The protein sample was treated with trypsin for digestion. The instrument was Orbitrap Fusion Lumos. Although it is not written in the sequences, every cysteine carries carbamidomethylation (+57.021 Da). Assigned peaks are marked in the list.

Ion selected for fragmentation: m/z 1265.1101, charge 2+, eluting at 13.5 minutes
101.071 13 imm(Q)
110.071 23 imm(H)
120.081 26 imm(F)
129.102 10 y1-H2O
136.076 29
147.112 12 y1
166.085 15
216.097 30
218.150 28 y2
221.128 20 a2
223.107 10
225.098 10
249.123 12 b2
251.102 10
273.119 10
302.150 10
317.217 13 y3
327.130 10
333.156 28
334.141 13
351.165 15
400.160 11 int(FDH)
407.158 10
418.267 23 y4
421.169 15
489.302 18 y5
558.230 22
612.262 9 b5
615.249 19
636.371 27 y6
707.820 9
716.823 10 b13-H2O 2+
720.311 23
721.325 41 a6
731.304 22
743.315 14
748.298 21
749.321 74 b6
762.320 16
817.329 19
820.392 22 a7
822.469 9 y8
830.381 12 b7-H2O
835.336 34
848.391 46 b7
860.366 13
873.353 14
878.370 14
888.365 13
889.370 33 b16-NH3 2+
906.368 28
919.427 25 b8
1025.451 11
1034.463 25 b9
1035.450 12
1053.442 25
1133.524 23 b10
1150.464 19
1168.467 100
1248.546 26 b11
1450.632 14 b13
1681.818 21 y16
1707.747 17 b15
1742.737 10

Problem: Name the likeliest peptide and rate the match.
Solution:
  TFTFDHVADVDTTQESVFATVAK: 0.99